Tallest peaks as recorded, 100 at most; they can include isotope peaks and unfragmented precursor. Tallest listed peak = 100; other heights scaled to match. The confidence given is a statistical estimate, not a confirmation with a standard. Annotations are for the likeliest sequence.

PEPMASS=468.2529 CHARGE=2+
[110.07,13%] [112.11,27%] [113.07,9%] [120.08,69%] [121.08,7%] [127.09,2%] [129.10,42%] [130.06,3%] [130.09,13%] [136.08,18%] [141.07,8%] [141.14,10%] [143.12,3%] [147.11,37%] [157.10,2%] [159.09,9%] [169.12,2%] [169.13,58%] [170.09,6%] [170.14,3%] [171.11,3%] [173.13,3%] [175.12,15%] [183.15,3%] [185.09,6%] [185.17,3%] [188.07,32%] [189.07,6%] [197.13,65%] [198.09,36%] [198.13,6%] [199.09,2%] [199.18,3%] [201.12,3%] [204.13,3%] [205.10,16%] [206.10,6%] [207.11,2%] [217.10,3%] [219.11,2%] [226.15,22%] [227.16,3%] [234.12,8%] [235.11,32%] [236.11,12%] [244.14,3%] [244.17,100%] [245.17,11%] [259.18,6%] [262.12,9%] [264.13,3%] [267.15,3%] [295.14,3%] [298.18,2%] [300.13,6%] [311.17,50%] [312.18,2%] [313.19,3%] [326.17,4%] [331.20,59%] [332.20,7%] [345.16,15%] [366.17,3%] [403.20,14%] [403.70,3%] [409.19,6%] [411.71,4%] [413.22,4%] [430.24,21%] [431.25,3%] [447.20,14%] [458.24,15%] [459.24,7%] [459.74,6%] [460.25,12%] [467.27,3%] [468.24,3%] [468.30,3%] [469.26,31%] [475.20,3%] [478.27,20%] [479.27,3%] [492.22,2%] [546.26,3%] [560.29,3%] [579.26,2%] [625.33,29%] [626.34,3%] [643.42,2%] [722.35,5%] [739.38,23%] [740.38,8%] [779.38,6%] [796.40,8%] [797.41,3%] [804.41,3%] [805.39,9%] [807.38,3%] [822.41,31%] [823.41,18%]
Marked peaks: 147.11 y1, 244.17 y2, 331.20 y3, 478.27 y4, 625.33 y5, 739.38 y6, 796.40 y7, 197.13 b2, 311.17 b3, 458.24 b4, 129.10 y1-H2O, 130.09 y1-NH3, 226.15 y2-H2O, 313.19 y3-H2O, 460.25 y4-H2O, 722.35 y6-NH3, 779.38 y7-NH3, 112.11 a1, 169.13 a2, 430.24 a4, 157.10 internal SP-CO, 185.09 internal SP, 207.11 internal FS-CO, 217.10 internal FS-H2O, 234.12 internal NF-CO, 235.11 internal FS, 262.12 internal NF, 267.15 internal FF-CO, 295.14 internal FF, 409.19 internal NFF, 120.08 imm(F), 121.08 imm(F) M+1, 170.14 a2 M+1, 198.13 b2 M+1, 227.16 y2-H2O M+1, 236.11 internal FS M+1, 245.17 y2 M+1, 312.18 b3 M+1, 332.20 y3 M+1, 431.25 a4 M+1, 459.24 b4 M+1, 479.27 y4 M+1, 626.34 y5 M+1, 740.38 y6 M+1
Best hit: (+26.02)-LGNFFSPK - fairly high, 85%; else other - very low, 15%
Mods: an acetaldehyde adduct on the N-terminus; Calculated monoisotopic mass: 934.4913 Da; Precursor mass error: -0.0 ppm; Bond coverage: 7 of 7; Source protein: Ras GTPase-activating-like protein IQGAP1 (IQGAP1, P46940); Position in protein: 81-88; Precursor neutral mass: 934.491 Da

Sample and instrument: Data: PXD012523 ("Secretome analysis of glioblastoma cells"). Organism: Homo sapiens. Sample conditions: strain: LN308 glioblastoma cell line; material: conditioned medium (secretome); medium: serum-free DMEM; extract: ethanol-precipitated proteins, tryptic digest. enzyme=trypsin. Mass spectrometer: Q Exactive. Fragmentation method: HCD.